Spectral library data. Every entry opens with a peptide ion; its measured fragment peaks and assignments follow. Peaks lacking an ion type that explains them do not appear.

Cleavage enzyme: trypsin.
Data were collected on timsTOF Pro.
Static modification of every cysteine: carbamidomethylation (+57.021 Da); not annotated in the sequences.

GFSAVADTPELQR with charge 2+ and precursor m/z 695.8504
274.114 0.062 = b3-H2O
292.126 0.090 = b3
363.164 0.102 = b4
416.262 0.033 = y3
444.222 0.034 = b5-H2O
462.232 0.043 = b5
545.300 0.030 = y4
642.354 0.350 = y5
743.402 0.245 = y6
858.431 0.270 = y7
911.450 0.108 = y8-H2O
929.466 1.000 = y8
1028.533 0.257 = y9
1099.563 0.044 = y10
Match confidence: 0.99

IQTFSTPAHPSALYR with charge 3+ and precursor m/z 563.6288
321.155 0.035 = y2-NH3
353.698 0.019 = y6^2
413.222 0.044 = y7-H2O^2
522.299 0.044 = y4
548.292 0.021 = y10-NH3^2
600.307 0.032 = y11^2
609.340 0.090 = y5
665.338 0.027 = y12-NH3^2
688.375 0.044 = y6-H2O
689.358 0.109 = y6-NH3
706.386 1.000 = y6
724.371 0.049 = y13^2
843.442 0.336 = y7
1011.535 0.724 = y9
1112.568 0.030 = y10
1199.617 0.133 = y11
Match confidence: 0.99

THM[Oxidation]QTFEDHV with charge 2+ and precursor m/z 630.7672
211.117 0.130 = a2
239.110 0.166 = b2
368.135 0.151 = b3-H2O
370.171 0.273 = y3
514.213 0.206 = b4
571.741 0.133 = y9-NH3^2
572.229 0.313 = b9^2
646.276 0.345 = y5
747.324 0.273 = y6
857.374 0.095 = y7-H2O
858.362 0.211 = y7-NH3
875.382 0.334 = y7
942.391 0.288 = b8-CH4SO
958.424 1.000 = y8-CH4SO
988.380 0.194 = b8-H2O
1006.391 0.572 = b8
1022.418 0.437 = y8
1095.481 0.607 = y9-CH4SO
1159.477 0.596 = y9
1260.530 0.747 = p
Match confidence: 0.99

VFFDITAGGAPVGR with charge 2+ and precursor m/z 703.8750
219.147 0.033 = a2
247.141 0.049 = b2
263.101 0.018 = internal FD
376.188 0.014 = internal FDI
410.168 0.154 = internal FFD
411.237 0.021 = y4-NH3
428.258 0.118 = y4
499.297 0.022 = y5
507.266 0.022 = y11^2
509.236 0.239 = b4
523.255 0.035 = internal FFDI
556.319 0.093 = y6
594.327 0.067 = a5
604.313 0.019 = b5-H2O
613.339 0.573 = y7
622.321 0.029 = b5
684.376 0.550 = y8
723.365 0.025 = b6
767.411 0.013 = y9-H2O
776.395 0.017 = b7-H2O
785.423 1.000 = y9
851.430 0.011 = b8
898.508 0.086 = y10
995.525 0.013 = y11-H2O
1013.535 0.312 = y11
1160.601 0.254 = y12
Match confidence: 0.99

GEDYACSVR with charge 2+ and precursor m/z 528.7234
232.076 0.044 = internal AC
235.105 0.103 = internal YA
251.100 0.061 = internal DY-CO
274.186 0.098 = y2
279.095 0.052 = internal DY
284.083 0.054 = b3-H2O
319.104 0.092 = internal ACS
329.128 0.068 = internal CSV-H2O
347.137 0.044 = internal CSV
361.217 0.230 = y3
503.236 0.075 = y4-H2O
504.222 0.148 = y4-NH3
521.248 0.572 = y4
592.285 1.000 = y5
755.348 0.952 = y6
853.347 0.107 = y7-NH3
870.371 0.674 = y7
Match confidence: 0.99